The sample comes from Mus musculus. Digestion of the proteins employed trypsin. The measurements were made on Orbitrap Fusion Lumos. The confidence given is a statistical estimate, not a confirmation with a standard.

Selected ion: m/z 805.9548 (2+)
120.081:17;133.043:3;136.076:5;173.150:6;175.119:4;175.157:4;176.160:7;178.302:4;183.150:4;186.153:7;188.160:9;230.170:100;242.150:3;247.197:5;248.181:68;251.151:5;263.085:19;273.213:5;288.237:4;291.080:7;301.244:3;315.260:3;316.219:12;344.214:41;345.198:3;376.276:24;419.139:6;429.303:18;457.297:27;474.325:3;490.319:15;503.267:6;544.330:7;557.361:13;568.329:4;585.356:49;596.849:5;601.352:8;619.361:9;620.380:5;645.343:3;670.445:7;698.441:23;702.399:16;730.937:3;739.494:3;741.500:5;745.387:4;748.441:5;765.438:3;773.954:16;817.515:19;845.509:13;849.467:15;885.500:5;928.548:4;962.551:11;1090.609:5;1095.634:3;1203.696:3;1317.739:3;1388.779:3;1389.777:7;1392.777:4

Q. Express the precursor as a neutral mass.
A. 1609.895 Da [(m/z − 1.00728) × 2].

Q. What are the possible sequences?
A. [TMT6plex]-NLQLFM[Oxidation]ENK[TMT6plex]
Certainty: 99%

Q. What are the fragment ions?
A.
376.276 y1
490.319 y2
619.361 y3
344.214 b1
457.297 b2
585.356 b3
698.441 b4
845.509 b5
601.352 y3-H2O
702.399 y4-CH4SO
849.467 y5-CH4SO
962.551 y6-CH4SO
1090.609 y7-CH4SO
1203.696 y8-CH4SO
568.329 b3-NH3
928.548 b6-CH4SO
316.219 a1
429.303 a2
557.361 a3
670.445 a4
817.515 a5
773.954 parent-CH4SO 2+
120.081 immonium F
230.170 whole tag